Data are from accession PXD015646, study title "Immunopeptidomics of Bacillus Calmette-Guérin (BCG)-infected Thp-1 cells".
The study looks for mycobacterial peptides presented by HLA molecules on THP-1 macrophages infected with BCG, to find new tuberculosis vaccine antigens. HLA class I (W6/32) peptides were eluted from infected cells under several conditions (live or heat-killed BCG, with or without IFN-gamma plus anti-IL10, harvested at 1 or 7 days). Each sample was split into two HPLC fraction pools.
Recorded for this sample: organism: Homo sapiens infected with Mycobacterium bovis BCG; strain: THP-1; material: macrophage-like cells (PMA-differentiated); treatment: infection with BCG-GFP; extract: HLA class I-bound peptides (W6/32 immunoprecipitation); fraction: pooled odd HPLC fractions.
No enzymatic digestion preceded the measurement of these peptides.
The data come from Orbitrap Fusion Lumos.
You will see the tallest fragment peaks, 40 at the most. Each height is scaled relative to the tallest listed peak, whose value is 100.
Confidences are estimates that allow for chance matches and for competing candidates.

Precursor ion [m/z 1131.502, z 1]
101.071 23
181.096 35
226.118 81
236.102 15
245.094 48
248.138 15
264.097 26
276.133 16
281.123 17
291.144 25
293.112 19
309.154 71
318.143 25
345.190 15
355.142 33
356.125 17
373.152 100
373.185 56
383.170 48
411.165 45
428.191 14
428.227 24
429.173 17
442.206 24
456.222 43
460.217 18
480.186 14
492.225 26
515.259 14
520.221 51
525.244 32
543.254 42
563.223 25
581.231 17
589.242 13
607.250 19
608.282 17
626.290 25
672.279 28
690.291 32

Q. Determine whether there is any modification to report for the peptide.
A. Yes, this peptide carries oxidation on M1.

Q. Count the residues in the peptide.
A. 9 residues long.

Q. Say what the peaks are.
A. 101.071: immonium Q | 181.096: b2-CH4SO | 245.094: b2 | 293.112: y2-H2O | 309.154: b3-CH4SO | 373.152: b3 | 373.185: internal PQF | 456.222: b4-CH4SO | 460.217: internal PQFS | 492.225: a4 | 520.221: b4 | 543.254: b5-CH4SO | 589.242: b5-H2O | 607.250: b5 | 690.291: b6-H2O

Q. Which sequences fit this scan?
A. M(ox)PQFSTIEY - 0.99

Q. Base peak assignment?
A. That peak, m/z 373.152, is b3: the first 3 residues (MPQ), charge 1+.

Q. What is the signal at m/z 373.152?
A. Ion b3 is the peak at m/z 373.152: the first 3 residues (MPQ), charge 1+.

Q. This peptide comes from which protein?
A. Protein transport protein Sec23B (SEC23B, Q15437, Homo sapiens), residues 111 to 119.